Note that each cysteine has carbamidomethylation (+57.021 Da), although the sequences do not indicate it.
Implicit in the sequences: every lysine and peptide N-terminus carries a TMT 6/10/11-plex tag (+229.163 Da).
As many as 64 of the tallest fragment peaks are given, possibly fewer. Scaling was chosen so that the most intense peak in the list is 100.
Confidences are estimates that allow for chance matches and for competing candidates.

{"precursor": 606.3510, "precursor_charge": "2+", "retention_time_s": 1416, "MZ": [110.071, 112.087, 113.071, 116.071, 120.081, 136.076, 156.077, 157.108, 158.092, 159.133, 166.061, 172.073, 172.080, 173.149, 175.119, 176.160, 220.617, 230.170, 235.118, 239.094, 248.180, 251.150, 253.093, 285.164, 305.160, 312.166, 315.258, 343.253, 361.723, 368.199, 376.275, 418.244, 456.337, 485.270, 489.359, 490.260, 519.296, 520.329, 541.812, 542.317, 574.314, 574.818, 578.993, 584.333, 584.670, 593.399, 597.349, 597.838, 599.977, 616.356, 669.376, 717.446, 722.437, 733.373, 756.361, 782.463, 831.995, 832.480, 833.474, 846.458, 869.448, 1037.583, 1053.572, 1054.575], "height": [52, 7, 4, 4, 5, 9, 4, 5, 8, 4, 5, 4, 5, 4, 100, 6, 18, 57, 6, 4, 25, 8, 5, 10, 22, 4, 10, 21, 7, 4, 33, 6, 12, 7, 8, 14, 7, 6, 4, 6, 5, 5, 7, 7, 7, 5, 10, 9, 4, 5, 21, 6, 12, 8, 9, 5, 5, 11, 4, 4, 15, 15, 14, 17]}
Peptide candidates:
1. IIHELSDR, 0.98
Mods: only the fixed ones
Molecular formula: C50[13C]4H91N14[15N]O16
Calculated mass: 1210.6873 Da
Explained intensity: 52%
Bond coverage: 5 of 7
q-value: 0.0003
Protein's organism: Oceanidesulfovibrio marinus
Precursor neutral mass: 1210.687 Da
What each peak is: immonium H at 110.071; immonium R-17 at 112.087; y1-18 at 157.108; y1-17 at 158.092; y1 at 175.119; cleaved tag at 230.170; internal IH at 251.150; a1 at 315.258; b1 at 343.253; b4(2+) at 361.723; b2 at 456.337; y4 at 490.260; b7(2+) at 519.296; b3 at 593.399; parent-18(2+) at 597.349; parent-17(2+) at 597.838; b4 at 722.437; y6 at 756.361; y7 at 869.448; b7 at 1037.583

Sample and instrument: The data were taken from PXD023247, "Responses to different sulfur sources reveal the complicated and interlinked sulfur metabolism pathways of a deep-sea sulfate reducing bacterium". The sample is from Oceanidesulfovibrio marinus. Proteins were proteolysed with trypsin. Setup: Q Exactive Plus, HCD.